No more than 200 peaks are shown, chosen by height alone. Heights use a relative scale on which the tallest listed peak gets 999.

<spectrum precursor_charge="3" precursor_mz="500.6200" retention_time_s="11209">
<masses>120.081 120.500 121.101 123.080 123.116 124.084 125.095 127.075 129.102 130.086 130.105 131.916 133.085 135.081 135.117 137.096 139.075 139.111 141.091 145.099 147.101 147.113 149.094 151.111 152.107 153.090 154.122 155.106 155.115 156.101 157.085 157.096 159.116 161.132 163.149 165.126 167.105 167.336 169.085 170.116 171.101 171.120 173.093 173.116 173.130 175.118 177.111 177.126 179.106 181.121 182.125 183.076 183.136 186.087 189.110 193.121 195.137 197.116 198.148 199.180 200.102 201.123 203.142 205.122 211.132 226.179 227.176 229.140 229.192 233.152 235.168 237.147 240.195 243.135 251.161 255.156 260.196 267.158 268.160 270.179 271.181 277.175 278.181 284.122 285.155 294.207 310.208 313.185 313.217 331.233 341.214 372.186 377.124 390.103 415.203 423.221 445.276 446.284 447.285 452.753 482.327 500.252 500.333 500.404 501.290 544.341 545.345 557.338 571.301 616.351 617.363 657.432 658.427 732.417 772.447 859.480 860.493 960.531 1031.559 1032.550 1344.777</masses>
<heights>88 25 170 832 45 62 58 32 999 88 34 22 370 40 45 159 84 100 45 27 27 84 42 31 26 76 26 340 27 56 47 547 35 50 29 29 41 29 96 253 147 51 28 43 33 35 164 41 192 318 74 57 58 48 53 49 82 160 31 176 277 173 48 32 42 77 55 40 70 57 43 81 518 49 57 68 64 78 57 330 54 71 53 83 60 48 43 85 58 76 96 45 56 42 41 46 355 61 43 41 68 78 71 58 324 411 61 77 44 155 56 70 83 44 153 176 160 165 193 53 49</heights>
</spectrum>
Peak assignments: a1 = 129.102, b1 = 157.096, y5 = 544.341, y4 = 445.276, b2 = 270.179, y10 = 1031.559, y8 = 859.480, y9 = 960.531, y7 = 772.447, b3 = 341.214, y1-NH3 = 130.086, int. LAQ = 313.185, y1 = 147.113, y3 = 331.233, y6 = 657.432, y2 = 260.196, y5+i = 545.345, int. VNA = 285.155, a3 = 313.217, b2+i = 271.181, int. AQAT = 372.186, y11-H2O^2 = 571.301, a1+i = 130.105
Proposed peptides:
1. [Carbamyl]-ILAQATSDLVNAIK (fairly high)
Mods: carbamylation on the N-terminus
Calculated monoisotopic mass: 1498.8355 Da
Matched intensity: 32%
Cleavages seen: 13 of 13
Protein match: Talin-1 (TLN1, Q9Y490)
Location: 828-841
Taxon: Homo sapiens
Neutral mass: 1498.838 Da
Stretches of unproven order: none

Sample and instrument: The sample is from Homo sapiens. Experimental condition: run type: fraction series; strain: HEK293; material: cells; dose: 1 mg peptide; fraction: 01. The protein sample was treated with trypsin for digestion. For these spectra the fragmentation method was HCD.